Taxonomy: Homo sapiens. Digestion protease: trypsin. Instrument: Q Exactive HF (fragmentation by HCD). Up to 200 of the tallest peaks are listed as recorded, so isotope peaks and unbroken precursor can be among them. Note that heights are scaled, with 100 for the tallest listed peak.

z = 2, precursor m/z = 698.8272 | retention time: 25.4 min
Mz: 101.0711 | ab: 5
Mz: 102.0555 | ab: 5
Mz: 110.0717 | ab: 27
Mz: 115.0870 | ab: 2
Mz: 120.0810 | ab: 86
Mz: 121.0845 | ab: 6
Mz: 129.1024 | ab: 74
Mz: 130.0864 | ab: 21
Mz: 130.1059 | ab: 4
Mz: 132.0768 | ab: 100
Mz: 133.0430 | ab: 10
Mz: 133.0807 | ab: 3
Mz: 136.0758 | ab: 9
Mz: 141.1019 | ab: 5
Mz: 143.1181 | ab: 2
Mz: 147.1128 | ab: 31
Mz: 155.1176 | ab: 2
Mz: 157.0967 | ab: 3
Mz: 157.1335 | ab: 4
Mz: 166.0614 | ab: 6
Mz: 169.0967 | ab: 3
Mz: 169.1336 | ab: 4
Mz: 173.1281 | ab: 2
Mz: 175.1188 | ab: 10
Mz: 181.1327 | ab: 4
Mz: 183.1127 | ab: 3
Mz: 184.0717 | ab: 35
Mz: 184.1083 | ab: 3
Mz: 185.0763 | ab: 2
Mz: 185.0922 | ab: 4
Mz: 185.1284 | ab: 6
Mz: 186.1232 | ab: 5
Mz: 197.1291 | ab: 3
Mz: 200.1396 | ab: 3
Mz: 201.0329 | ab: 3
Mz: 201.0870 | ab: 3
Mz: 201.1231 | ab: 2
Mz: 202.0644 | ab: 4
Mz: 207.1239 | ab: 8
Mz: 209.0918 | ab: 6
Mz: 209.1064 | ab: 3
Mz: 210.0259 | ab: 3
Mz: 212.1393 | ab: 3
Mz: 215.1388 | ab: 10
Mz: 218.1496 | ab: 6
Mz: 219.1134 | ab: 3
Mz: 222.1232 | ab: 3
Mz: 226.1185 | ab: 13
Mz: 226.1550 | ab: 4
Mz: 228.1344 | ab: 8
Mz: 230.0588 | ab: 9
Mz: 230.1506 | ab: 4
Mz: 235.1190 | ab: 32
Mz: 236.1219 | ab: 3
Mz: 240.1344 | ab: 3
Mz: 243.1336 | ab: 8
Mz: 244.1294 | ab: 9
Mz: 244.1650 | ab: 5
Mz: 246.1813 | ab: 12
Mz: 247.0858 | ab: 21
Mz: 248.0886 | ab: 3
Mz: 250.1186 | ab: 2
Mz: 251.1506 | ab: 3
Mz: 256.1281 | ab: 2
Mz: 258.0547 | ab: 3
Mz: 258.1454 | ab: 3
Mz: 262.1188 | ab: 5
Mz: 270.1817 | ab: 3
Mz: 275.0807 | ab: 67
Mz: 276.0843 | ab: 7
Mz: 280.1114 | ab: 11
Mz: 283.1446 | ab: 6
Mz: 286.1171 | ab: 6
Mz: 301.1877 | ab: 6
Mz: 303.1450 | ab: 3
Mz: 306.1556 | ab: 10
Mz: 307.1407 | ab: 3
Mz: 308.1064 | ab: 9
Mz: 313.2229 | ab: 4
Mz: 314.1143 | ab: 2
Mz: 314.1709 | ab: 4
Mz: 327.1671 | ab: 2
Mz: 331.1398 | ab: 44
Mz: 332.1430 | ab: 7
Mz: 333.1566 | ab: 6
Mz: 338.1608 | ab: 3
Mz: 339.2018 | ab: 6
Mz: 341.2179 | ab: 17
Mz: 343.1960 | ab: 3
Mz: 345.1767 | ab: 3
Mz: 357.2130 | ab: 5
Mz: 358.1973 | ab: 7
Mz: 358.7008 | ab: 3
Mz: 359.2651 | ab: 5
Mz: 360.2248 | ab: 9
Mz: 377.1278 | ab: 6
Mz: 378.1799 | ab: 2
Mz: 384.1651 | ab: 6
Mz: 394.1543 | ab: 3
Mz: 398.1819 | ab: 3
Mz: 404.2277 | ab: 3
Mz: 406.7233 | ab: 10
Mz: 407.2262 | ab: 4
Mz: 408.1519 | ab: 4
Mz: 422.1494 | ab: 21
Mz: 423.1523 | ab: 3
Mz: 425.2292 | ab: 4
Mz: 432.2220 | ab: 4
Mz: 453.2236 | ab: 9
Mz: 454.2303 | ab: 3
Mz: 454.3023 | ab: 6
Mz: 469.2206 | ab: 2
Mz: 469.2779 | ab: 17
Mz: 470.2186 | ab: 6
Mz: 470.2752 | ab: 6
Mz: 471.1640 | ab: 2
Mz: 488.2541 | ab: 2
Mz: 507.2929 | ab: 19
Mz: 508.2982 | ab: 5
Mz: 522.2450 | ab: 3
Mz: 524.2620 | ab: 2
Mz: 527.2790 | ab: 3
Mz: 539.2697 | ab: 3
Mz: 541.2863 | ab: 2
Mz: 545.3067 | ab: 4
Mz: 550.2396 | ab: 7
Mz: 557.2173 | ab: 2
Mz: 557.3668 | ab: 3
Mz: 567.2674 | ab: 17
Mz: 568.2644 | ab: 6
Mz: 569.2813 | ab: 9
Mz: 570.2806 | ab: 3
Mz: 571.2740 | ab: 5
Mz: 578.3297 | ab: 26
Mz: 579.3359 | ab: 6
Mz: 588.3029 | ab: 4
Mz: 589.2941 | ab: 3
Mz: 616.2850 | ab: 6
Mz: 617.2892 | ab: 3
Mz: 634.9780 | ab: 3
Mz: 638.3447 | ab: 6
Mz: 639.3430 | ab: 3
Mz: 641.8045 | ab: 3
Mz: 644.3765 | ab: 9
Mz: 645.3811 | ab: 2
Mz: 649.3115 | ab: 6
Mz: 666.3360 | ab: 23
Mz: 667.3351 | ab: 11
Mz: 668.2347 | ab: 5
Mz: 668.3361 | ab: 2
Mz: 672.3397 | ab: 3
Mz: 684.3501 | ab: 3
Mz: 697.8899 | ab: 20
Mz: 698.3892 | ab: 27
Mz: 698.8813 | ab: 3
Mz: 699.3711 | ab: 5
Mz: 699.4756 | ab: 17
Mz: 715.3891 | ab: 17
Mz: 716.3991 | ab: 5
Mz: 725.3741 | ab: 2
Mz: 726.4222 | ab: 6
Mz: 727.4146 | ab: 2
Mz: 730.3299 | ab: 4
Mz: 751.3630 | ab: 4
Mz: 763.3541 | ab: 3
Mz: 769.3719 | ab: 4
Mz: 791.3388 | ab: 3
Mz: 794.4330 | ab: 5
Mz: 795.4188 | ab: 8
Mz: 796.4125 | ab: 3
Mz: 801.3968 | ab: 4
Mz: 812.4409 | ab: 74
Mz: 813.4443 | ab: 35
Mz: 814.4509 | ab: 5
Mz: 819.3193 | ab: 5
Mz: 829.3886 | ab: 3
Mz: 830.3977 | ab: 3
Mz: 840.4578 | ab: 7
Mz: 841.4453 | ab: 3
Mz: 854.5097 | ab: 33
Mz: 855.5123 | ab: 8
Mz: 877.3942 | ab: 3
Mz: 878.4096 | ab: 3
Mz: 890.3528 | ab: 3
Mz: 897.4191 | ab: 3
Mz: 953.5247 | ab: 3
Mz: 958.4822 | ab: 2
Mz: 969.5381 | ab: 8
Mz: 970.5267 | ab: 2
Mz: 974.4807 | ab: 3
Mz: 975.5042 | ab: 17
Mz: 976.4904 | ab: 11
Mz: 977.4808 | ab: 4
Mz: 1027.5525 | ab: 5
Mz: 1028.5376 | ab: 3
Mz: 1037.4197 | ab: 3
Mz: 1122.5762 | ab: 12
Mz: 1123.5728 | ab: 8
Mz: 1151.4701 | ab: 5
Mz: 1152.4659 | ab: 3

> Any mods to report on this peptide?
Yes. Reportable: carbamidomethylation on the N-terminus and carbamidomethylation on C2.

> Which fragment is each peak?
y1 147.1128 | y2 246.1813 | y3 360.2248 | y4 507.2929 | y5 578.3297 | y6 715.3891 | y6(2+) 358.1973 | y7 812.4409 | y7(2+) 406.7233 | y8 975.5042 | y8(2+) 488.2541 | y9 1122.5762 | y10(2+) 641.8045 | b2 275.0807 | b3 422.1494 | b6 819.3193 | b7 890.3528 | b9 1151.4701 | y1-18 129.1024 | y1-17 130.0864 | y3-17 343.1960 | y7-17 795.4188 | y8-17 958.4822 | a2 247.0858 | a3 394.1543 | int. PHA 306.1556 | int. AFN 333.1566 | int. YPH 398.1819 | int. AFNV 432.2220 | int. PHAF 453.2236 | int. YPHA 469.2206 | int. PHAFN 567.2674 | int. PHAFNV 666.3360 | immonium H 110.0717 | immonium F 120.0810 | immonium C(cam) 133.0430 | immonium Y 136.0758 | immonium F M+1 121.0845 | y1-18 M+1 130.1059 | a2 M+1 248.0886 | b2 M+1 276.0843 | y6(2+) M+1 358.7008 | y7(2+) M+1 407.2262 | b3 M+1 423.1523 | int. PHAF M+1 454.2303 | y4 M+1 508.2982 | y5 M+1 579.3359 | int. PHAFNV M+1 667.3351 | int. PHAFNV M+2 668.3361 | y6 M+1 716.3991 | y7 M+1 813.4443 | y7 M+2 814.4509 | y9 M+1 1123.5728 | b9 M+1 1152.4659

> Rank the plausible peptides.
(+57.02)-GC(+57.02)FYPHAFNVK (90%)

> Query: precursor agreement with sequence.
Since the calculated m/z is 698.8270, the error works out to +0.3 ppm.

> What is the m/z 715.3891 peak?
The ion observed at m/z 715.3891 is y6. It represents the last 6 residues (HAFNVK), charge 1+.